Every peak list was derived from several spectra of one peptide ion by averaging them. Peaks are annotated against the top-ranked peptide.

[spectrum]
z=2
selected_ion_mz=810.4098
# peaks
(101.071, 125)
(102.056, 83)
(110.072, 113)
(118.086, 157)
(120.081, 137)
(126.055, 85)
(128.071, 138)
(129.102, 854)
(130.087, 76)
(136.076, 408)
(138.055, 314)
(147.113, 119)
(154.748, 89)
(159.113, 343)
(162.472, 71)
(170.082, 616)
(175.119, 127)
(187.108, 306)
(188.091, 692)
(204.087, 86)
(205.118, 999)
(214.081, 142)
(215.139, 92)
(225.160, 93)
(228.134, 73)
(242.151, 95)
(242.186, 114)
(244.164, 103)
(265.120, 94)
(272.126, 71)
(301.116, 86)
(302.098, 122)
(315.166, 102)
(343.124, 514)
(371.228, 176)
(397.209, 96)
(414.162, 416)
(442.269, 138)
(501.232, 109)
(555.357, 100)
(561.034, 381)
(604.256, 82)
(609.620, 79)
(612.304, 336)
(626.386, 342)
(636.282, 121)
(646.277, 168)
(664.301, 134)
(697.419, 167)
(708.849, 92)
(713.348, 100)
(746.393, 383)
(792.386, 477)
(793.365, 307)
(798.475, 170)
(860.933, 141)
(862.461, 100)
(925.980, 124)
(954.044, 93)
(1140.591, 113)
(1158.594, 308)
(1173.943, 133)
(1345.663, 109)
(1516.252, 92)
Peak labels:
| m/z | ion |
|---|---|
| 205.118 | y2 |
| 626.386 | b6 |
| 1158.594 | b12 |
| 187.108 | y2-H2O |
| 371.228 | b3 |
| 798.475 | b8 |
| 697.419 | b7 |
| 118.086 | y1 |
| 442.269 | KELA internal |
| 302.098 | DEG internal |
| 242.186 | b2 |
| 1140.591 | b12-H2O |
| 315.166 | y4-H2O |
| 225.160 | b2-NH3 |
| 102.056 | immonium E |
Hits:
1) LKELAAATSSADEGASV	near certain, 99%
Theoretical neutral mass: 1618.8050 Da; Matched intensity: 26%; Backbone bonds with an ion: 8 of 16; Source protein: UPF0381 protein YiiS (yiiS, P32162); Protein's organism: Escherichia coli

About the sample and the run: The sample under study is from Escherichia coli. The data were collected using HCD fragmentation.